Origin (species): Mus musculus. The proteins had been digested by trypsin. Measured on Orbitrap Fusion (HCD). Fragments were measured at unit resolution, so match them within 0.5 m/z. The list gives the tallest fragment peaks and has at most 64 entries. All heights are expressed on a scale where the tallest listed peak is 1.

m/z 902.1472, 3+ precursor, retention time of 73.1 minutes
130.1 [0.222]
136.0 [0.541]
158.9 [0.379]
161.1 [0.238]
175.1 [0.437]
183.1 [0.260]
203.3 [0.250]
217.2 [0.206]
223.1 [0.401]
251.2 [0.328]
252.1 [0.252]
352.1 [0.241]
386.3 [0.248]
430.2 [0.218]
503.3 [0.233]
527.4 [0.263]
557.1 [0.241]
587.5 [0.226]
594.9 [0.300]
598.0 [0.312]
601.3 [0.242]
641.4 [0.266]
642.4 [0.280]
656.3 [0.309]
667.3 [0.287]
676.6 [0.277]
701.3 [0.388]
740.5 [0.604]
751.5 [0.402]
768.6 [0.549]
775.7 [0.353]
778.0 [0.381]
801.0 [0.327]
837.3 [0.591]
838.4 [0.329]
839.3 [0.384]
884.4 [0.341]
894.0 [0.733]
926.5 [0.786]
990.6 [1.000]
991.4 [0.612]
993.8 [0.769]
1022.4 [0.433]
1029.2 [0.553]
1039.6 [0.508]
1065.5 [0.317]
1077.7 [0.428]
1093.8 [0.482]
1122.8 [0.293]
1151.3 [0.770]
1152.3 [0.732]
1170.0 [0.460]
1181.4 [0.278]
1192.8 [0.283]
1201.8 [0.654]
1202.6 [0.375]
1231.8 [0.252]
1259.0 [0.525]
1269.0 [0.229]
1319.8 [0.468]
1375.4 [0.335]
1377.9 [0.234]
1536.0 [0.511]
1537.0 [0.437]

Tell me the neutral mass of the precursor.
Mass (neutral) 2703.420 Da, computed as (m/z − 1.00728) × 3.

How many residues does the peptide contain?
Number of residues: 26.

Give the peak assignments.
y1 175.1; y4 430.2; y5 527.4; y6 641.4; y7 740.5; y8 839.3; y9 926.5; y10 1039.6; y15 1536.0; y15^2 768.6; y16^2 837.3; y19^2 993.8; y20^2 1029.2; y21^2 1093.8; y22^2 1151.3; y23^2 1201.8; y24^2 1259.0; y23-18^2 1192.8; b4-18 386.3; b7-18 701.3; a2 161.1; y15 13C 1537.0

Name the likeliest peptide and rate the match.
TSNTDEAVTIHPITGQISVVNPAALR [0.99]

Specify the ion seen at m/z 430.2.
The ion y4 accounts for m/z 430.2: the last 4 residues (AALR), charge 1+.

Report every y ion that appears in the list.
y1, y4, y5, y6, y7, y8, y9, y10, y15, y16, y19, y20, y21, y22, y23 and y24.

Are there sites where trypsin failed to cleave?
There are none.